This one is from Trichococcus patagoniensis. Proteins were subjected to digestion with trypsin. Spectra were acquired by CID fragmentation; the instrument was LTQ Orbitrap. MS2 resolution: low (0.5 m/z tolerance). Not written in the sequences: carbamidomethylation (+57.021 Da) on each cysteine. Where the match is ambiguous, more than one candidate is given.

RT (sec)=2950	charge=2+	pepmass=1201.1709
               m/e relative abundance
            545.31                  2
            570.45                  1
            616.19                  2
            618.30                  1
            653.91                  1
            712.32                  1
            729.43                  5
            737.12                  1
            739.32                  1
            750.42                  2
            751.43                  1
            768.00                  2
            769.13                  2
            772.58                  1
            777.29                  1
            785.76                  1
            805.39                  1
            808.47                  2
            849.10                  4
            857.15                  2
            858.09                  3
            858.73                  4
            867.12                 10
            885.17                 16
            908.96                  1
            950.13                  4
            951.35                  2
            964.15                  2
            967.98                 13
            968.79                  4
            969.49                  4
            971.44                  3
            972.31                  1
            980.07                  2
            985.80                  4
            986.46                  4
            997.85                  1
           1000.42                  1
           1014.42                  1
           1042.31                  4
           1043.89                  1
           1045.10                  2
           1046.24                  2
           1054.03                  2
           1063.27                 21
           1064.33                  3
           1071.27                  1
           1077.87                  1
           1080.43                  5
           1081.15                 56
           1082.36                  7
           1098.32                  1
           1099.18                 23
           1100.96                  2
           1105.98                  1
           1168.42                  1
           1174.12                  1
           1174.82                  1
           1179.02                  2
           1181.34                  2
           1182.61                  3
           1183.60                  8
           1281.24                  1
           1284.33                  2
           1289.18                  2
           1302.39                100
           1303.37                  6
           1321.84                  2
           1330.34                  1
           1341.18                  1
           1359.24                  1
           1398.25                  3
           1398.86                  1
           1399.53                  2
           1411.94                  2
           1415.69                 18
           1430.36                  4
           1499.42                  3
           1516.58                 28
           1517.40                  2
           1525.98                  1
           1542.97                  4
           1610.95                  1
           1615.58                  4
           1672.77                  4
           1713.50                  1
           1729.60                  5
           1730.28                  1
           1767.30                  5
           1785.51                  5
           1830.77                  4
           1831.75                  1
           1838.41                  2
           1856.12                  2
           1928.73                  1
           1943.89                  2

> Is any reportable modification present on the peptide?
The answer is no.

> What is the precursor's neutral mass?
Take the m/z, subtract 1.00728, multiply what remains by 2, and you get 2400.327 Da.

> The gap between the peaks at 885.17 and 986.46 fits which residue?
Gap of 101.29 observed, consistent with residue mass 101.05 for threonine (T).

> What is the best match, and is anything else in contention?
1. TATIALTNVTLPYALEIANQGAR (confidence 99%)

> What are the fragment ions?
616.19 y6 | 858.09 y8 +EI | 971.44 y9 +L | 1042.31 y10 +A | 1302.39 y12 +PY | 1415.69 y13 +L | 1516.58 y14 +T | 1615.58 y15 +V | 1729.60 y16 +N | 1830.77 y17 +T | 1943.89 y18 +L | 885.17 b9 | 986.46 b10 +T | 1099.18 b11 +L | 1430.36 b14 +PYA | 1672.77 b16 +LE | 1499.42 y14-NH3 | 867.12 b9-H2O | 1081.15 b11-H2O | 857.15 a9 | 972.31 y9 M+1 | 1303.37 y12 M+1 | 1517.40 y14 M+1 | 1831.75 y17 M+1

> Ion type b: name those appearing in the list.
b9, b10, b11, b14 and b16.

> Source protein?
Alanine dehydrogenase (C8U37_10420, A0A2T5INL8), residues 311 to 333.

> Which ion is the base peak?
The peak at m/z 1302.39 is y12: the last 12 residues (PYALEIANQGAR), charge 1+.

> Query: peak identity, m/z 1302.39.
The peak at m/z 1302.39 is assigned to y12, which represents the last 12 residues (PYALEIANQGAR), charge 1+.